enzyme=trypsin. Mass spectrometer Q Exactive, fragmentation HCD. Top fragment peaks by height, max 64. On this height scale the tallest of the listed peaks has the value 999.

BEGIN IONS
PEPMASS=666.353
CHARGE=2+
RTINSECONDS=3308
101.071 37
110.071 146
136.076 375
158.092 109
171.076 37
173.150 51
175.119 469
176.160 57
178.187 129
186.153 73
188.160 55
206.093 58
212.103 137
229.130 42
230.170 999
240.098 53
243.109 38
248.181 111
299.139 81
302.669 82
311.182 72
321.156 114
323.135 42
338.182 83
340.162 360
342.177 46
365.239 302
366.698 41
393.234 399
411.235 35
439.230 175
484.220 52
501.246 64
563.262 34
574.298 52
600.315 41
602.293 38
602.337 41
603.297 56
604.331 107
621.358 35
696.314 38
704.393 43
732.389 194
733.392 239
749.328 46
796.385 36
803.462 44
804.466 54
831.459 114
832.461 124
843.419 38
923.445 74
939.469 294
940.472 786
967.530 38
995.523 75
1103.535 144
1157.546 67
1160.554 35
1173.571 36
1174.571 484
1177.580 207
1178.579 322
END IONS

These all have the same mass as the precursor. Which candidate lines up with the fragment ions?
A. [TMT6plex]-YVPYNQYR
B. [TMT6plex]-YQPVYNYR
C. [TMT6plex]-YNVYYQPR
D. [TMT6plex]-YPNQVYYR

Pick D, [TMT6plex]-YPNQVYYR. Matched b and y ion counts: 4 for A, 4 for B, 3 for C and 9 for D.

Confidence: 99%
Fragment ions:
| m/z | ion |
|---|---|
| 101.071 | immonium Q |
| 136.076 | immonium Y |
| 158.092 | y1-17 |
| 175.119 | y1 |
| 230.170 | cleaved tag |
| 321.156 | y2-17 |
| 338.182 | y2 |
| 340.162 | int PNQ |
| 342.177 | int NQV |
| 365.239 | a1 |
| 393.234 | b1 |
| 439.230 | int PNQV |
| 484.220 | y3-17 |
| 501.246 | y3 |
| 600.315 | y4 |
| 602.293 | int PNQVY |
| 604.331 | b3 |
| 704.393 | a4 |
| 732.389 | b4 |
| 803.462 | a5 |
| 831.459 | b5 |
| 939.469 | y7 |